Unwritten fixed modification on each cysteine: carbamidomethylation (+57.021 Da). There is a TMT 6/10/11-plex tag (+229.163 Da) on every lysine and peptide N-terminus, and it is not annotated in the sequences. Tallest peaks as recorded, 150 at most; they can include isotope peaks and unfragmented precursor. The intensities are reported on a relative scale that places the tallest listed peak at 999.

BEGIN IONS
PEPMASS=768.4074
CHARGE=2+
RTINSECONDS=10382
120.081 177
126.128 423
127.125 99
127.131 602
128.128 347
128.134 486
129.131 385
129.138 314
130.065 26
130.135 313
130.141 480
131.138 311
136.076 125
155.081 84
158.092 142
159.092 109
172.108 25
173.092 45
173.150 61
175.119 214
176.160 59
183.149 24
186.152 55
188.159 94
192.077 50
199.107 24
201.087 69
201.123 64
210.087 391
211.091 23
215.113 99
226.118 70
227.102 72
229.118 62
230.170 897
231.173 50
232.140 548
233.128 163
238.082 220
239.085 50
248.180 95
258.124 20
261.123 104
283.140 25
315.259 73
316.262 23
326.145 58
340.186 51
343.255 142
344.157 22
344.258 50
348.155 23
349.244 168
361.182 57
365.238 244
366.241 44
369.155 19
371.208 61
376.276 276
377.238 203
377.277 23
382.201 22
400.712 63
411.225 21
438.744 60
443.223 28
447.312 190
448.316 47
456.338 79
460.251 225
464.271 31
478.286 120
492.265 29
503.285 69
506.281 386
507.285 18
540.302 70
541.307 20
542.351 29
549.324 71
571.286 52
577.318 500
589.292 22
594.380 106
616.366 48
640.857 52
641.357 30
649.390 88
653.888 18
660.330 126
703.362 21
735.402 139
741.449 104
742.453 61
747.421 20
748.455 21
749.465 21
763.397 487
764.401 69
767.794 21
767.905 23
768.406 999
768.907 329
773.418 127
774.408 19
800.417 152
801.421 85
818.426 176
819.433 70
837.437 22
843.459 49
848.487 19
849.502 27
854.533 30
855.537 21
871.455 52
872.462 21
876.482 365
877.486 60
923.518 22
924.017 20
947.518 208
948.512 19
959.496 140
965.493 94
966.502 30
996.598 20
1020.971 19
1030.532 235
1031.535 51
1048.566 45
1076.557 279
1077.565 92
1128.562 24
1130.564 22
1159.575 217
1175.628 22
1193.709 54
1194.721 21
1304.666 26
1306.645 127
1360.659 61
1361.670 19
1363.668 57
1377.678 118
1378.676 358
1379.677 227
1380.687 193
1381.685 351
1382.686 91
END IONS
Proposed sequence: FEAWLAEVEGR
Reliability: high, 99%
Protein: Formin-binding protein 1 (FNBP1, Q96RU3) | Residues: 475-485 | Observed mass: 1534.800 Da
Matched peaks: 120.081 [imm(F)] | 126.128 [tag reporter] | 127.125 [tag reporter] | 127.131 [tag reporter] | 128.128 [tag reporter] | 128.134 [tag reporter] | 129.131 [tag reporter] | 129.138 [tag reporter] | 130.135 [tag reporter] | 130.141 [tag reporter] | 131.138 [tag reporter] | 158.092 [y1-NH3] | 159.092 [imm(W)] | 173.092 [int EA-CO] | 175.119 [y1] | 201.087 [int EA] | 201.123 [int EV-CO] | 215.113 [y2-NH3] | 229.118 [int EV] | 230.170 [whole tag] | 231.173 [whole tag isotope] | 232.140 [y2] | 258.124 [int AW] | 344.157 [y3-NH3] | 349.244 [a1] | 361.182 [y3] | 371.208 [int AWL] | 377.238 [b1] | 443.223 [y4-NH3] | 460.251 [y4] | 478.286 [a2] | 506.281 [b2] | 507.285 [b2 isotope] | 549.324 [a3] | 571.286 [y5-H2O] | 577.318 [b3] | 589.292 [y5] | 660.330 [y6] | 735.402 [a4] | 763.397 [b4] | 764.401 [b4 isotope] | 768.406 [parent++] | 768.907 [parent++ isotope] | 773.418 [y7] | 848.487 [a5] | 876.482 [b5] | 877.486 [b5 isotope] | 947.518 [b6] | 959.496 [y8] | 1030.532 [y9] | 1031.535 [y9 isotope] | 1048.566 [a7] | 1076.557 [b7] | 1077.565 [b7 isotope] | 1159.575 [y10] | 1175.628 [b8] | 1304.666 [b9]

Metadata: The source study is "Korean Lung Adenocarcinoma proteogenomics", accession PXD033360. This one is from Homo sapiens. Experimental condition: material: lung tissue; clinical group: never-smoker lung adenocarcinoma without EGFR or ALK alteration; extract: tryptic peptides, high-pH reversed-phase fraction, global proteome; fraction: 20. Digest: trypsin. Instrument and fragmentation method: Q Exactive, HCD.